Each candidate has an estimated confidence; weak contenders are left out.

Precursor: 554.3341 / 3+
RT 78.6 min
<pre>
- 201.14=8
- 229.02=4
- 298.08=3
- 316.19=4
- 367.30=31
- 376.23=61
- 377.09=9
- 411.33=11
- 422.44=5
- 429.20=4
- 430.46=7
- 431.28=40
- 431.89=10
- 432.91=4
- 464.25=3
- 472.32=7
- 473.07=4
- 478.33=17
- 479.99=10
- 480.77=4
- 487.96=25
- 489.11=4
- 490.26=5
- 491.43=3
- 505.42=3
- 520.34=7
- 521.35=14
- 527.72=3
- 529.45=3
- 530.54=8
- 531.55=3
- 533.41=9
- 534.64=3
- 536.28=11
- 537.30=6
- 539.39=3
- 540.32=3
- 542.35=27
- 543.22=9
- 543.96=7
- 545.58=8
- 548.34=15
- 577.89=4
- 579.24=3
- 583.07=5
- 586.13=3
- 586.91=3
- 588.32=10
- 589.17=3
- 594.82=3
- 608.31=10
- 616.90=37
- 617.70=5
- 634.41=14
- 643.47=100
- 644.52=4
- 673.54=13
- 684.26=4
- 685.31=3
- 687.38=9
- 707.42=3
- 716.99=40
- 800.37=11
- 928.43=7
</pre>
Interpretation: DLSLEEIQK[TMT6plex]K[TMT6plex] [0.99]
Molecular formula: C68[13C]8H131N15[15N]2O23 | Monoisotopic mass: 1659.9813 Da | Precursor mass error: -0.5 ppm | Measured neutral mass: 1659.980 Da
Assignments: {"201.14": "a2", "229.02": "b2", "298.08": "b3-H2O", "316.19": "b3", "367.30": "y2++", "376.23": "y1", "377.09": "y1 13C", "411.33": "b4-H2O", "429.20": "b4", "431.28": "y3++", "478.33": "y8+++", "487.96": "y4++", "548.34": "precursor-H2O+++", "616.90": "y6++", "634.41": "b9-H2O++", "643.47": "b9++", "673.54": "y7++", "687.38": "b6", "716.99": "y8++", "800.37": "b7", "928.43": "b8"}

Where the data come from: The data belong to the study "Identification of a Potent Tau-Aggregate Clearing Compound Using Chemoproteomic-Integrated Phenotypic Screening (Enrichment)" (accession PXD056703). The specimen is from Homo sapiens. The sample: strain: SH-SY5Y; material: cell lysate; extract: streptavidin enrichment of probe-labelled proteins. Enzyme: trypsin. Mass spectrometer Orbitrap Fusion Lumos, fragmentation CID. Fragment tolerance: 0.5 m/z.